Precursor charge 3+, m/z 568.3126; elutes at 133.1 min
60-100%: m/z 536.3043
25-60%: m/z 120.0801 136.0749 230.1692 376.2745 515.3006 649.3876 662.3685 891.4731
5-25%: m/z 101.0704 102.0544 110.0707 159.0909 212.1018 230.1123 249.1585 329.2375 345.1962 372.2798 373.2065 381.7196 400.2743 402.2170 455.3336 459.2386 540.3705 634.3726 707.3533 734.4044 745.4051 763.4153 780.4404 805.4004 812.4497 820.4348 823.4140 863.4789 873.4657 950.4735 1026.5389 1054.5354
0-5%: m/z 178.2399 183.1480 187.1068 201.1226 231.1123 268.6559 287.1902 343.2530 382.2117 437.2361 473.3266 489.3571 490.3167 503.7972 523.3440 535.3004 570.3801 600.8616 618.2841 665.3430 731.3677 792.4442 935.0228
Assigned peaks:
376.2745 y1
536.3043 y2
268.6559 y2(2+)
649.3876 y3
812.4497 y4
287.1902 b1
402.2170 b2
515.3006 b3
662.3685 b4
763.4153 b5
891.4731 b6
1054.5354 b7
745.4051 b5-H2O
873.4657 b6-H2O
634.3726 a4
863.4789 a6
1026.5389 a7
212.1018 int. TQ-H2O
230.1123 int. TQ
101.0704 immonium Q
120.0801 immonium F
136.0749 immonium Y
230.1692 tag ion
Potential peptides:
1. [TMT6plex]-GDIFTQYIC[Carbamidomethyl]K[TMT6plex] [99%]
Molecular formula: C72[13C]8H125N15[15N]2O21S
Calculated mass: 1701.9166 Da
Precursor error: -0.4 ppm
Intensity explained: 70%
Bond coverage: 9 of 9
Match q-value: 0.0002
From protein: Milk fat globule EGF and factor V/VIII domain containing (MFGE8, A0ABI7YUF9)
Location: 81-90
Organism: Felis catus
Observed mass: 1701.916 Da

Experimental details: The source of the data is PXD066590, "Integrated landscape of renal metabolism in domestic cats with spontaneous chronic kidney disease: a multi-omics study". Species sampled: Felis catus. Experimental condition: material: kidney cortex. The proteins were cleaved with trypsin. The measurements were made on Orbitrap Fusion Lumos.